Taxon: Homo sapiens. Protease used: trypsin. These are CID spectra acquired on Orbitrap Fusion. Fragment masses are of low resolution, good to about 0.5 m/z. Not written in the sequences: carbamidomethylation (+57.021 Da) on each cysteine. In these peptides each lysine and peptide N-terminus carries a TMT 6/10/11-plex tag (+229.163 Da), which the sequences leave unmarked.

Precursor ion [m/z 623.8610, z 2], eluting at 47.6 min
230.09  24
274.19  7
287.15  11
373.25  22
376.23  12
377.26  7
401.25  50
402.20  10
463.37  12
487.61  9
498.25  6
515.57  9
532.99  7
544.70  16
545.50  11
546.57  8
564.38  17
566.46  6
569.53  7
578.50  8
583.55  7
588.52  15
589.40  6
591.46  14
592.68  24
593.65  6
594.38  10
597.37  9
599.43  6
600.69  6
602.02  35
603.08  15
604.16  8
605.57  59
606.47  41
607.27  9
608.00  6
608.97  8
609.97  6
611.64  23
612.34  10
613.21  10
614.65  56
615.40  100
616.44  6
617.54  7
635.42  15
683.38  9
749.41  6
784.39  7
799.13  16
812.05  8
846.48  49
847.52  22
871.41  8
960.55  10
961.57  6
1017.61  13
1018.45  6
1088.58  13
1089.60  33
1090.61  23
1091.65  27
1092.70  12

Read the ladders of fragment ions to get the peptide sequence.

The precursor's neutral mass is 1245.707 Da, given m/z 623.8610 and charge 2+.

y ladder as read from the C-terminus, with water plus a proton (19.018) as the base:
y1 376.23: +357.21 = K(+229.16)
y2 463.37: +87.14 = S
y3 564.38: +101.01 = T
y4 635.42: +71.04 = A
y5 749.41: +113.99 = N
y6 846.48: +97.07 = P
y7 960.55: +114.07 = N
What remains between the final y ion and the whole peptide (MH+)? 286.16 = G with the terminal +229.16

b ladder, read from the N-terminal end, beginning with a proton (1.007):
b1 287.15: +286.14 = G with the terminal +229.16
b2 401.25: +114.10 = N
b3 498.25: +97.00 = P
b4 612.34: +114.09 = N
b5 683.38: +71.04 = A
b6 784.39: +101.01 = T
b7 871.41: +87.02 = S
Spacing between the final b ion and MH+ minus water: 357.29 = K(+229.16)

Result: GNPNATSK, 1245.708 Da (calculated).

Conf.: very high
Matched peaks:
* 614.65 = parent-H2O^2+
* 401.25 = b2
* 846.48 = y6
* 847.52 = y6 13C
* 373.25 = a2
* 564.38 = y3
* 635.42 = y4
* 463.37 = y2
* 376.23 = y1
* 287.15 = b1
* 402.20 = b2 13C
* 594.38 = b4-H2O
* 960.55 = y7
* 612.34 = b4
* 683.38 = b5
* 871.41 = b7
* 784.39 = b6
* 617.54 = y4-H2O
* 961.57 = y7 13C
* 749.41 = y5
* 498.25 = b3